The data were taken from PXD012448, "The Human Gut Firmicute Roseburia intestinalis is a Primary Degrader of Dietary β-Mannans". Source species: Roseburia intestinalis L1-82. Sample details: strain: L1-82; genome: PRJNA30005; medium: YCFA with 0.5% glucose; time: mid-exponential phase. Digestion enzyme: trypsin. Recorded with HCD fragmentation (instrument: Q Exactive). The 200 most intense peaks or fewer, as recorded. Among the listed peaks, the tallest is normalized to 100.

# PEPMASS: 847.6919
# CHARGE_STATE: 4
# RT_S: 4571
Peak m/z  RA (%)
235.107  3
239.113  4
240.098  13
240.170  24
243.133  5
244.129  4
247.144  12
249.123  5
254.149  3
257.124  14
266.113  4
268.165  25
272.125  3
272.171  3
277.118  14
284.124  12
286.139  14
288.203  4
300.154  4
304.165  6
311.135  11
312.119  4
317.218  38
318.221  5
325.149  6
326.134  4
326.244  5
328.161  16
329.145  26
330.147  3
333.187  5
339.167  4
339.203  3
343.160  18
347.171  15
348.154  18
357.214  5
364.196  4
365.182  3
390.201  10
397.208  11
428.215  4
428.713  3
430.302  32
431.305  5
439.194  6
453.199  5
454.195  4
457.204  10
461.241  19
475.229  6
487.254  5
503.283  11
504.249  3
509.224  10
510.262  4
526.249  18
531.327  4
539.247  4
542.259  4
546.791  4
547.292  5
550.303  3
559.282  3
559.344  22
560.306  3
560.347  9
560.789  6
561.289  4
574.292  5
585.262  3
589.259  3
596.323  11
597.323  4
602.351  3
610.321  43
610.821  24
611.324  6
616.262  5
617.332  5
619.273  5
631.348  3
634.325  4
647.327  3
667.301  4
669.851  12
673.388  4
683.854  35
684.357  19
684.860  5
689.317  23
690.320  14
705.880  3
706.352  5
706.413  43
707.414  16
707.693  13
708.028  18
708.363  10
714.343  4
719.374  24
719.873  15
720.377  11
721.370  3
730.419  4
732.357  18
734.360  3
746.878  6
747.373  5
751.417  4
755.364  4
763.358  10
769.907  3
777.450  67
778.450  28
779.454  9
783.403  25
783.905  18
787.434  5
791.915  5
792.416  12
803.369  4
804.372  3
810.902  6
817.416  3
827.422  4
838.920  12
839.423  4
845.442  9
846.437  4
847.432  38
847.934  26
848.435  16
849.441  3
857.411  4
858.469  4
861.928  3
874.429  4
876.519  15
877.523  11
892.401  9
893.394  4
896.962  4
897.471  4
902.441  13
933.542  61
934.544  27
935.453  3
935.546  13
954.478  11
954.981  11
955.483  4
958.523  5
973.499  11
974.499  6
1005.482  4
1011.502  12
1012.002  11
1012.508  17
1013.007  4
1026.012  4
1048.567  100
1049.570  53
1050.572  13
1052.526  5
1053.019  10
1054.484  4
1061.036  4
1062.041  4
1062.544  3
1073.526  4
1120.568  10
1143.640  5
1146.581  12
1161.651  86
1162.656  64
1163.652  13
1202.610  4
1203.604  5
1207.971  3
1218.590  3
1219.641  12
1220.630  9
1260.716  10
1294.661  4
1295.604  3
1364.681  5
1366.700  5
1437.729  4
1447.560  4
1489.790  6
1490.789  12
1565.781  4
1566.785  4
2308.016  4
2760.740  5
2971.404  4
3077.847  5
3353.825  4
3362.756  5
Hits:
1) M(ox)ALEEYK(ac)GVFVFAQQVDNVLDGVAFELLGK	likely
2) (ac)-M(ox)ALEEYKGVFVFAQQVDNVLDGVAFELLGK	unlikely
The fragments leave the site open.
Species: Roseburia intestinalis | Neutral mass: 3386.738 Da
Annotated peaks (top candidate):
317.22 → y3
430.30 → y4
559.34 → y5
706.41 → y6
777.45 → y7
876.52 → y8
933.54 → y9
1048.57 → y10
1161.65 → y11
1260.72 → y12
1489.79 → y14
1143.64 → y11-H2O
268.17 → b3-CH4SO
397.21 → b4-CH4SO
526.25 → b5-CH4SO
689.32 → b6-CH4SO
304.17 → a3
272.13 → DGV internal
286.14 → LDG internal
328.16 → AQQ internal
329.15 → VDN internal
330.15 → AFE-H2O internal
343.16 → QVD internal
347.17 → FAQ internal
348.15 → AFE internal
390.20 → FEL internal
428.22 → VDNV internal
457.20 → QVDN internal
461.24 → AFEL internal
475.23 → FAQQ internal
503.28 → FELL internal
318.22 → y3 M+1
431.31 → y4 M+1
560.35 → y5 M+1
690.32 → b6-CH4SO M+1
707.41 → y6 M+1
778.45 → y7 M+1
779.45 → y7 M+2
877.52 → y8 M+1
934.54 → y9 M+1
935.55 → y9 M+2
1049.57 → y10 M+1
1050.57 → y10 M+2
1162.66 → y11 M+1
1163.65 → y11 M+2